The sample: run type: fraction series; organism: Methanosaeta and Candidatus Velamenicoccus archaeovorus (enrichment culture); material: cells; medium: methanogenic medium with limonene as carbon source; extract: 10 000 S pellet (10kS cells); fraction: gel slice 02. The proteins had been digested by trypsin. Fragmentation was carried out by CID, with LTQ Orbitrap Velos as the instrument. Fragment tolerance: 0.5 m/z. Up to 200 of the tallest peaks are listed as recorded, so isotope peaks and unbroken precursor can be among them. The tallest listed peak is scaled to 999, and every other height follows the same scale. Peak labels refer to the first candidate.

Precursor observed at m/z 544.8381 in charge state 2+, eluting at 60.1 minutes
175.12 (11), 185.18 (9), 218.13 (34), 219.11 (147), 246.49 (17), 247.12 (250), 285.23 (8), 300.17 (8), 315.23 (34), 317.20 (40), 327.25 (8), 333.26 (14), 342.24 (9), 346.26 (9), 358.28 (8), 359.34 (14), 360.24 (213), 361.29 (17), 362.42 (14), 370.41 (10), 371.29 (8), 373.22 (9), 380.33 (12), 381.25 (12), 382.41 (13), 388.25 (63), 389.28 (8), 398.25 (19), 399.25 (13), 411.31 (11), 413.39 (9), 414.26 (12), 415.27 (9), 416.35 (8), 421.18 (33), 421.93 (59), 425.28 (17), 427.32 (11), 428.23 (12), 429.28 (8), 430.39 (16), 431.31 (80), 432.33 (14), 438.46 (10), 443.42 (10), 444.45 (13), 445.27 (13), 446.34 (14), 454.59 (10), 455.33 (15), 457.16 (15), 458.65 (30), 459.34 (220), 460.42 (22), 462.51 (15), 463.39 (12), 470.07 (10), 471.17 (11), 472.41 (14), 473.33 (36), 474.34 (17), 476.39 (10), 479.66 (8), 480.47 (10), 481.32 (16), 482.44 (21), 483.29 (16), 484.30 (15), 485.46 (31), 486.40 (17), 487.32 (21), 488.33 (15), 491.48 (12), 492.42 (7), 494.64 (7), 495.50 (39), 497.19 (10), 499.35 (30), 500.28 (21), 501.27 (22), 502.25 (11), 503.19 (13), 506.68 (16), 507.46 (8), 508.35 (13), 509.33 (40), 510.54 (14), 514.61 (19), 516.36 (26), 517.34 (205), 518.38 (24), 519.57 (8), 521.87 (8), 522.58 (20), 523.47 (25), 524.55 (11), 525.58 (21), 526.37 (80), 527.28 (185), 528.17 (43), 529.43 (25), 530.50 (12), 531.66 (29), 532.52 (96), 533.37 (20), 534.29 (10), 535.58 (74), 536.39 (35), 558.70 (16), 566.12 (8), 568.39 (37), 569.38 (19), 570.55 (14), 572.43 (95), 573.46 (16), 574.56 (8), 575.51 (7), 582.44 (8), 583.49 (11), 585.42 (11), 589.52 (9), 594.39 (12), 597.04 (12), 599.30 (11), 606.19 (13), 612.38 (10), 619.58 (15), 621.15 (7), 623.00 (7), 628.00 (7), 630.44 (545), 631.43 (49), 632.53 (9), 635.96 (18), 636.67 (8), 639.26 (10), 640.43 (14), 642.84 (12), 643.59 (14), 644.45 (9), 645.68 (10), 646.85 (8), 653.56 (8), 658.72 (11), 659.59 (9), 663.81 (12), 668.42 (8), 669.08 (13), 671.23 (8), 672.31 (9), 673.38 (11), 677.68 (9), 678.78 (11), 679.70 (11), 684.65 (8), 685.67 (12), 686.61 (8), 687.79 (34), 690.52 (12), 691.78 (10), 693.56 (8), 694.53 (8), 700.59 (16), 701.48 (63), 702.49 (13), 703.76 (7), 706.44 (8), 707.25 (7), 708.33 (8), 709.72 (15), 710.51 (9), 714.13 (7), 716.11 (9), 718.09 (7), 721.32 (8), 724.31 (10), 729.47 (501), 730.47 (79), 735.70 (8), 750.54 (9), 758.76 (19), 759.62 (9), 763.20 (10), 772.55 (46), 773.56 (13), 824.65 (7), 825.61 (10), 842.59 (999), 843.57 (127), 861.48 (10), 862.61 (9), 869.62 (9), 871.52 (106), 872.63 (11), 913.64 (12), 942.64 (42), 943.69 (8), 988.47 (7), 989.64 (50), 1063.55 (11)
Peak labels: {"218.13": "y2 +AK", "317.20": "y3 +V", "388.25": "y4 +A", "517.34": "y5 +E", "630.44": "y6 +L", "729.47": "y7 +V", "842.59": "y8 +L", "421.93": "y8++", "989.64": "y9 +F", "495.50": "y9++", "247.12": "b2 +VF", "360.24": "b3 +L", "459.34": "b4 +V", "572.43": "b5 +L", "701.48": "b6 +E", "772.55": "b7 +A", "871.52": "b8 +V", "942.64": "b9 +A", "499.35": "y5-H2O", "219.11": "a2", "431.31": "a4", "361.29": "b3 iso1", "389.28": "y4 iso1", "460.42": "b4 iso1", "518.38": "y5 iso1", "573.46": "b5 iso1", "631.43": "y6 iso1", "702.49": "b6 iso1", "730.47": "y7 iso1", "773.56": "b7 iso1", "843.57": "y8 iso1", "872.63": "b8 iso1", "943.69": "b9 iso1"}
Proposed peptide: VFLVLEAVAK (prob. 99%)
Molecular formula: C53H89N11O13 | Calculated mass: 1087.6641 Da | Precursor error: -2.3 ppm | Explained intensity: 62% | Bond coverage: 9 of 9 | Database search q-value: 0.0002 | Neutral mass: 1087.662 Da | Residues the ladder does not order: none